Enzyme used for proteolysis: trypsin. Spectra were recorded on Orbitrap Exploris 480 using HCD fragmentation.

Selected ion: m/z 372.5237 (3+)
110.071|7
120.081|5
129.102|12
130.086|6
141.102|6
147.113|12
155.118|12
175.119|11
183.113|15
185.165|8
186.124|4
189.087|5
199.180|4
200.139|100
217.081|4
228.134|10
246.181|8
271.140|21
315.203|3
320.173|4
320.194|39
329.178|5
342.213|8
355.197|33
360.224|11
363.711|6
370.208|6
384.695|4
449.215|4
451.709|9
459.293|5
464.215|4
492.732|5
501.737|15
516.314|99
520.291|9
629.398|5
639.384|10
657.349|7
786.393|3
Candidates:
- LSEEHTMLR, 90%
Mods: none; Precursor error: +4.6 ppm; Intensity explained: 16%; Cleavages seen: 5 of 8; Stretches of unproven order: S2-E3, T6-L8
Matched peaks:
ion	m/z
imm H	110.071
y1	175.119
b2-H2O	183.113
y5-H2O++	320.173
y5++	329.178
y6-H2O++	384.695
y7-H2O++	449.215
y8-H2O++	492.732
y8++	501.737
y4	520.291
y5	657.349
y6	786.393